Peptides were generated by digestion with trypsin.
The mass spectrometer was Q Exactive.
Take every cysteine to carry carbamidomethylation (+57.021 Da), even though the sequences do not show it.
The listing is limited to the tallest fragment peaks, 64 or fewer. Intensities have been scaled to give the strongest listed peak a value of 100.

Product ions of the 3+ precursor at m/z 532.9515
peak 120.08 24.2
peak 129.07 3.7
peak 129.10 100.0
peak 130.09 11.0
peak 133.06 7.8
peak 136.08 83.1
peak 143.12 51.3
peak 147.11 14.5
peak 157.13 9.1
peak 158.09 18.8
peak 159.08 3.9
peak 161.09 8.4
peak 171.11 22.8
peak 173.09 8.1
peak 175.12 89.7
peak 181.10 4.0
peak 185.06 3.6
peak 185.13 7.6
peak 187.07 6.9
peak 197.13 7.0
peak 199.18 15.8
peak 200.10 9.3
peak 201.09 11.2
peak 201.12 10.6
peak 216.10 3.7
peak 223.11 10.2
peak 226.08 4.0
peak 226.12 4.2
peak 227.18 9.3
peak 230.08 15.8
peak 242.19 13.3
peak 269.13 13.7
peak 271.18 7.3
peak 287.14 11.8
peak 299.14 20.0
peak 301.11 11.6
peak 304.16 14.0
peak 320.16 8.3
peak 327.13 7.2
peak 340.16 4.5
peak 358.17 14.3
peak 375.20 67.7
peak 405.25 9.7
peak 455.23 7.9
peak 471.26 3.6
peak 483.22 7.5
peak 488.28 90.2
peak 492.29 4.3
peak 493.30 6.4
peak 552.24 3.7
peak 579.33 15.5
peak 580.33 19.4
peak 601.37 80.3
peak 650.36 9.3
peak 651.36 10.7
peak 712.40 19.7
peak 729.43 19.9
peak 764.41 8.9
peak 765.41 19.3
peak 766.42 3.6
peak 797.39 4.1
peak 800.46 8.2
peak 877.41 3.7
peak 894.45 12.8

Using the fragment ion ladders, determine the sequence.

Given a precursor m/z of 532.9515 and a charge of 3+, the neutral mass equals 1595.833 Da.

y ions: C-terminus first, starting mass water plus a proton (19.018):
y1 175.12: +156.10 = R
y2 304.16: +129.04 = E
y3 375.20: +71.04 = A
y4 488.28: +113.08 = L/I
y5 601.37: +113.09 = L/I
y6 729.43: +128.06 = Q
y7 800.46: +71.03 = A
From the last y ion up to MH+: 796.38 = a gap, not read here

b ions in order from the N-terminus, measured from a proton (1.007):
b2 242.19: +241.18 = a gap that may be K + L/I (this step gives no order)
b3 405.25: +163.06 = Y
b? 797.39: +392.14 = a gap, not read here

Combined: [241.18 Da]Y[392.14 Da]AQLLAER. These steps give only the mass of each gap. L = Leu or Ile.

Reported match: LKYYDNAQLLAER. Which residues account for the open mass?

LK weighs 241.179, for the gap of 241.18.
YDN weighs 392.133, for the gap of 392.14.
The peptide's calculated mass is 1595.831 Da.

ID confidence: almost certain
Annotation: y4 (488.28) | y1 (175.12) | immonium Y (136.08) | y5 (601.37) | y3 (375.20) | internal YY-28 (299.14) | y6 (729.43) | y6-17 (712.40) | y1-17 (158.09) | internal LL-28 (199.18) | internal DN (230.08) | y3-17 (358.17) | y2 (304.16) | b2 (242.19) | y2-17 (287.14) | internal DNA (301.11) | internal AE (201.09) | b3 (405.25) | internal AQ (200.10) | internal LL (227.18) | internal LA-28 (157.13) | y7 (800.46) | internal AE-28 (173.09) | internal KYY (455.23) | internal LA (185.13) | internal YY (327.13) | b6 (797.39) | y4-17 (471.26)